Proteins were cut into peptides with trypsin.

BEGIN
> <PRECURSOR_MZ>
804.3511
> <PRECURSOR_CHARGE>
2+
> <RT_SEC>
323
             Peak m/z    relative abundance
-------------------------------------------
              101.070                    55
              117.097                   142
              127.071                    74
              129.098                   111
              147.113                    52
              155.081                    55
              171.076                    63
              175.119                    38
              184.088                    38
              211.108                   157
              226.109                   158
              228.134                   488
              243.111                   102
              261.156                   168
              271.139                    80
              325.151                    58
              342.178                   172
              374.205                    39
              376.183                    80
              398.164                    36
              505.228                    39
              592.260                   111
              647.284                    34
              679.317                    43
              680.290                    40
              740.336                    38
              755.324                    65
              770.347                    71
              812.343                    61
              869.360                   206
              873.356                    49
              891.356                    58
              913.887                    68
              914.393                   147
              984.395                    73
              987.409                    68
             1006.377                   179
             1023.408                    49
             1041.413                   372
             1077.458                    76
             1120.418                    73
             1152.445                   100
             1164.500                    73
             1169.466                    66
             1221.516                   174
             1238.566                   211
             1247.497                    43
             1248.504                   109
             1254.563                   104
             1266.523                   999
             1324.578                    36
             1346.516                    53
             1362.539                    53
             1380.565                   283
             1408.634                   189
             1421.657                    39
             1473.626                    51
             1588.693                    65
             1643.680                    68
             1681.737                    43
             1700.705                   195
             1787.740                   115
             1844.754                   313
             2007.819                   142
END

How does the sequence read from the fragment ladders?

A precursor at m/z 804.3511 with charge 2+ means a neutral mass of 1606.688 Da.

y ladder, starting at 19.018 for water plus a proton, read from the C-terminus:
y1 147.113: +128.095 = K
y2 261.156: +114.043 = N
y3 376.183: +115.027 = tentatively D
y4 505.228: +129.045 = E
y5 592.260: +87.032 = S
y6 755.324: +163.064 = Y
y7 812.343: +57.019 = G
y8 869.360: +57.017 = G
y9 984.395: +115.035 = D
y10 1041.413: +57.018 = G
y11 1169.466: +128.053 = Q
y12 1266.523: +97.057 = P
y13 1380.565: +114.042 = N
End of the y ladder to MH+: 227.13 = a gap that may be A + R, or L/I + N, or Q + V (this step gives no order)

b series | from N-terminus | start H+ (1.007):
b2 228.134: +227.127 = a gap that may be A + R, or L/I + N, or Q + V (this step gives no order)
b3 342.178: +114.044 = N

Combined: {227.127}NPQGDGGYSE{115.027}NK. These steps give only the mass of each gap.

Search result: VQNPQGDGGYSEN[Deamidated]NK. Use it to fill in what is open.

VQ accounts for the 227.127 gap (calc. 227.127).
N[Deamidated] accounts for the 115.027 gap (calc. 115.027).
The peptide's calculated mass is 1606.686 Da.

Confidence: fairly confident, 95%
Matched peaks: imm. Q = 101.070, y1 = 147.113, b2-NH3 = 211.108, b2 = 228.134, int(QN) = 243.111, y2 = 261.156, b3-NH3 = 325.151, b3 = 342.178, y3 = 376.183, y7-NH3++ = 398.164, y4 = 505.228, y5 = 592.260, y6 = 755.324, y7 = 812.343, y8 = 869.360, y9 = 984.395, y10-H2O = 1023.408, y10 = 1041.413, y11-NH3 = 1152.445, y11 = 1169.466, y12-H2O = 1248.504, y12 = 1266.523, y13 = 1380.565